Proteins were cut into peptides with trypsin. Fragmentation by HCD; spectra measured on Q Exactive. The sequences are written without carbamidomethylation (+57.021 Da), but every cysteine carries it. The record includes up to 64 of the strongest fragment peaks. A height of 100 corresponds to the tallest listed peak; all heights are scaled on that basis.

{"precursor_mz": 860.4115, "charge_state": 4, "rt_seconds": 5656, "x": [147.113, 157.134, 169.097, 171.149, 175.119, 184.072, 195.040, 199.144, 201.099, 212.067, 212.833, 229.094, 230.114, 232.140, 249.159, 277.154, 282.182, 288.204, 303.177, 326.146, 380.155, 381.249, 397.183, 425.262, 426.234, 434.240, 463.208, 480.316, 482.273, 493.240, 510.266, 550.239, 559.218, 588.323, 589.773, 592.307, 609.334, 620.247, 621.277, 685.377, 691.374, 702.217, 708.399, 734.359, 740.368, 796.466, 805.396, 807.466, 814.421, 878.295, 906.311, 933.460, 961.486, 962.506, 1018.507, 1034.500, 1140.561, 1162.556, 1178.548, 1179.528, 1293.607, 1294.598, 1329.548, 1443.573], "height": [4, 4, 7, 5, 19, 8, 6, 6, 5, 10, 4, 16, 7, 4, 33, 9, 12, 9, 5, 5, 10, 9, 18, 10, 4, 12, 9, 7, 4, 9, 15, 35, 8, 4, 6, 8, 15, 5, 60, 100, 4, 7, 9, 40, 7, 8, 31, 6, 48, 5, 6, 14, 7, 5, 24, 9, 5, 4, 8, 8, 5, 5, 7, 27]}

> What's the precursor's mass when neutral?
In daltons, 3437.617, from (m/z − 1.00728) × 4.

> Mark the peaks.
internal PA = 169.097, internal VV-CO = 171.149, y1 = 175.119, internal VV = 199.144, a2 = 201.099, b2-NH3 = 212.067, b2 = 229.094, internal TQ = 230.114, internal PAI = 282.182, y2 = 303.177, b3 = 326.146, b4-NH3 = 380.155, internal PAIV = 381.249, b4 = 397.183, y3 = 463.208, internal PAIVV = 480.316, a5 = 482.273, b5-NH3 = 493.240, b5 = 510.266, y4 = 550.239, b6-NH3 = 592.307, b6 = 609.334, y5 = 621.277, b7-NH3 = 691.374, b7 = 708.399, y6 = 734.359, y7 = 805.396, b8 = 807.466, y8 = 933.460, y9 = 1034.500, y11 = 1162.556

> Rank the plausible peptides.
NNPAIVVVGNNGQINYDHQNDGATQALASCQR - 99%

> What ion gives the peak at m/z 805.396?
The annotation at m/z 805.396 is y7, which stands for the last 7 residues (ALASCQR), charge 1+.

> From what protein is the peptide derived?
Protein ERGIC-53 (Lman1, Q62902), residues 169 to 200.